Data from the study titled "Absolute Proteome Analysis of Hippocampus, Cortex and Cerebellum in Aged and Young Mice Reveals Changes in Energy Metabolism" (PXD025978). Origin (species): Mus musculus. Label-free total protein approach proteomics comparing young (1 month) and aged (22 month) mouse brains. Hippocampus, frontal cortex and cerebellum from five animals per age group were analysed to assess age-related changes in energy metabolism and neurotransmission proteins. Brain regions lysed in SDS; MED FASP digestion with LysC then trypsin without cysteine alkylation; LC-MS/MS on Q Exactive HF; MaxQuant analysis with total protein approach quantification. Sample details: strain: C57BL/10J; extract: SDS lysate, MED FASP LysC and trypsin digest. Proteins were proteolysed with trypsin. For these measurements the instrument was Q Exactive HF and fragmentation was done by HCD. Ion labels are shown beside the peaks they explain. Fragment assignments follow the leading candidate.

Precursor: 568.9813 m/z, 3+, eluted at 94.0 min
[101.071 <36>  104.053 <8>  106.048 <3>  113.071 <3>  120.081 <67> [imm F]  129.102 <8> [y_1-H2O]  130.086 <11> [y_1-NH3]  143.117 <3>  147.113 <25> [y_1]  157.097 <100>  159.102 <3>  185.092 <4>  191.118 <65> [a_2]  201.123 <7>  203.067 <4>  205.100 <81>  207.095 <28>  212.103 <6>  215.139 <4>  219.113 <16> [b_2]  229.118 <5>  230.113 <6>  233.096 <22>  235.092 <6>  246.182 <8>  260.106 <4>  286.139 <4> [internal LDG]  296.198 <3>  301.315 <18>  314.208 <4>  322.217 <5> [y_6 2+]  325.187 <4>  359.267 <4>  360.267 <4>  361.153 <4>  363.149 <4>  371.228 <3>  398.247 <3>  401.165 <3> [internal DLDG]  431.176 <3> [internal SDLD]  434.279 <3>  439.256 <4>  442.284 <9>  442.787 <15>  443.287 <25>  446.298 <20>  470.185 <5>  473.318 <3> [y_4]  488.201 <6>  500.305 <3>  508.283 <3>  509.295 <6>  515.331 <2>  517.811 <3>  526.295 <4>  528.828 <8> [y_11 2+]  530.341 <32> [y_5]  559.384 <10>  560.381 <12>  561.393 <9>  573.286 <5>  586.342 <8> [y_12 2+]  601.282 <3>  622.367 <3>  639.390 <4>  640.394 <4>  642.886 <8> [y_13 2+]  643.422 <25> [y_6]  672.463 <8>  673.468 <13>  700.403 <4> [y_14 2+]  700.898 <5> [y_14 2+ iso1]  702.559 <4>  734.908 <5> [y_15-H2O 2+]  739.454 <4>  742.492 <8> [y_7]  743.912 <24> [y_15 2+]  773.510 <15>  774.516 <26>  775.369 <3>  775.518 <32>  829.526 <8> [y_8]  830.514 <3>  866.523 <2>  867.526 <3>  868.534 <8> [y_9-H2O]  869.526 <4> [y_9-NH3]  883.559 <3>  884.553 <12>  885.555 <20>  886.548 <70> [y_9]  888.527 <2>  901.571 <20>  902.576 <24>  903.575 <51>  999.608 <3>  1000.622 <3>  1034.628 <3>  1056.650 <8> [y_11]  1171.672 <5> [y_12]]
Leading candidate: AFSDLDGIGSVLGGRIK (near certain)
Error: +0.8 ppm
Explained intensity: 35%
Bond coverage: 12 of 16
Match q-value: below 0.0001
Source protein: Prominin-1 (Prom1, O54990)
Protein positions: 227-243
Species: Mus musculus
Residues whose order the peaks leave open: A1-F2, G7-I8, G14-I16